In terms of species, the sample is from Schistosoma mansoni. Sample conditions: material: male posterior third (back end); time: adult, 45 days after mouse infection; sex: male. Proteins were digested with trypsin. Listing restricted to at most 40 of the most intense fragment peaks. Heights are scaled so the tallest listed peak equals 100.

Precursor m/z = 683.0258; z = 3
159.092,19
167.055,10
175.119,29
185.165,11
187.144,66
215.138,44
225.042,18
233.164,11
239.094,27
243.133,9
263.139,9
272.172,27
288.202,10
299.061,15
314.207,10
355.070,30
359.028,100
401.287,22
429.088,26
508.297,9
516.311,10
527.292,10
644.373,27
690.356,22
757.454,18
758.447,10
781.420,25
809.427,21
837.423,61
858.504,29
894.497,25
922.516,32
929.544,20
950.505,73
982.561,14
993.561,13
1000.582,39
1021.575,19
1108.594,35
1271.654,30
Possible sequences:
#1 TLVYLWYDVIC[Carbamidomethyl]IHVPR	90%
Mods: carbamidomethylation on C11
Matched intensity: 32%
Backbone bonds with an ion: 10 of 15
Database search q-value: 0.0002
Neutral mass: 2046.056 Da
Explained peaks:
  187.144 a2
  215.138 b2
  1108.594 y9
  1271.654 y10
  175.119 y1
  272.172 y2
  781.420 y6
  894.497 y7
  159.092 Imm-W
  993.561 y8
  314.207 b3
  508.297 y4
Likely interfering peptide: LRQEYFLVAATLQDIIR [z=3] - y2 288.202, y3 401.287, y4 516.311, b4 527.292, y5 644.373, b5 690.356, y6 757.454, b6 837.423, y7 858.504, y8 929.544, b7 950.505, y9 1000.582